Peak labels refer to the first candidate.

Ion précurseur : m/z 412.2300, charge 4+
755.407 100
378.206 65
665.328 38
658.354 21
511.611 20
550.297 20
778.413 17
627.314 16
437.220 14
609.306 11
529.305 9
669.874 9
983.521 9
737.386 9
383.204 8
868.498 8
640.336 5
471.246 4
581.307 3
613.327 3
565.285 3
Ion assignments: 529.305 -> y4 | 658.354 -> y5 +E | 755.407 -> y6 +P | 378.206 -> y6++ | 868.498 -> y7 +L | 983.521 -> y8 +D | 613.327 -> y10++ +EL | 669.874 -> y11++ +I | 511.611 -> y13+++ +GH | 550.297 -> b5 | 778.413 -> b7 +LD | 640.336 -> y5-H2O | 737.386 -> y6-H2O | 383.204 -> internal-PER | 471.246 -> internal-IELD
Candidates, best first:
* IGHIELDLPERPEK [confident]
Precursor mass error: +4.5 ppm
Share of listed intensity explained: 78%
Bond coverage: 9 of 13
Neutral mass: 1644.891 Da
Termini: one end was not made by the enzyme

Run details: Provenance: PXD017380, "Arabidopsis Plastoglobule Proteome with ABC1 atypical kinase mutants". Organism of origin: Arabidopsis thaliana. Conditions of this sample: strain: Col-0; time: 2.5 weeks growth; medium: soil, 16 hour photoperiod. Protein cleavage by trypsin. Instrument of acquisition: Q Exactive.